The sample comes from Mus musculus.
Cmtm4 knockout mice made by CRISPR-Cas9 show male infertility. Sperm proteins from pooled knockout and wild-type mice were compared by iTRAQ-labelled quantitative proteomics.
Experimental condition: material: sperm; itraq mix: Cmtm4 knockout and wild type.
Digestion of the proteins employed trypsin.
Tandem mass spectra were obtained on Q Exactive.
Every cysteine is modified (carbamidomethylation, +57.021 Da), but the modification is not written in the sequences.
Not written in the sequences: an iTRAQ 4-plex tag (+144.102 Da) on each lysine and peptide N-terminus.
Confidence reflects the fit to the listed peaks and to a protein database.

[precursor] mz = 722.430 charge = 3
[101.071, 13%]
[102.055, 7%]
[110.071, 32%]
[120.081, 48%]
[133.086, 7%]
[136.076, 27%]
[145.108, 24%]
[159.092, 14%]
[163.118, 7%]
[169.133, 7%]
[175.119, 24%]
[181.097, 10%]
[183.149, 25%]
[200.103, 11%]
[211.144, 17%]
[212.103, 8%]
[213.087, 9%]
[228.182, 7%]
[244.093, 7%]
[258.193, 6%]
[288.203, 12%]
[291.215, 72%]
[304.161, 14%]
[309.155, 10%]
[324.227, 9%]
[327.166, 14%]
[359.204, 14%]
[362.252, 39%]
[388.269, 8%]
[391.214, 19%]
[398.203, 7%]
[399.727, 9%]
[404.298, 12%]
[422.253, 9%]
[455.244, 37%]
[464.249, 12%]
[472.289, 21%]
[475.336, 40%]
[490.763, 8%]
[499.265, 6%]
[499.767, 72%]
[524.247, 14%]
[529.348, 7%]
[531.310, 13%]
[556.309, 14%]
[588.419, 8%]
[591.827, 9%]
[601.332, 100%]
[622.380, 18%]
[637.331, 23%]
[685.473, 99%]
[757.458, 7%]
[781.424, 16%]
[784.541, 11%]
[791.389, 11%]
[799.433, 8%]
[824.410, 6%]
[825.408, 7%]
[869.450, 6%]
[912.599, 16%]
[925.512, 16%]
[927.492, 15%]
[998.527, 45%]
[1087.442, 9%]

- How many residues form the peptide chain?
  19 residues long.

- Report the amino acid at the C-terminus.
  Lysine (K)

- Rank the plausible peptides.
  - DVLEPTQALAAGAVPILAK, 0.99

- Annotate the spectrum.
  291.22: y1
362.25: y2
475.34: y3
588.42: y4
685.47: y5
784.54: y6
912.60: y8
359.20: b2
472.29: b3
601.33: b4
799.43: b6
927.49: b7
998.53: b8
781.42: b6-H2O
183.15: PI-CO internal
200.10: QA internal
211.14: PI internal
309.16: PTQ-H2O internal
324.23: PIL internal
327.17: PTQ internal
398.20: PTQA internal
101.07: Q immonium
102.06: E immonium
145.11: cleaved tag

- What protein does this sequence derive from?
  A-kinase anchor protein 12 (Akap12, Q9WTQ5), residues 1208 to 1226.

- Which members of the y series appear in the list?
  y1, y2, y3, y4, y5, y6 and y8.

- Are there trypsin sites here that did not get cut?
  Count: 0.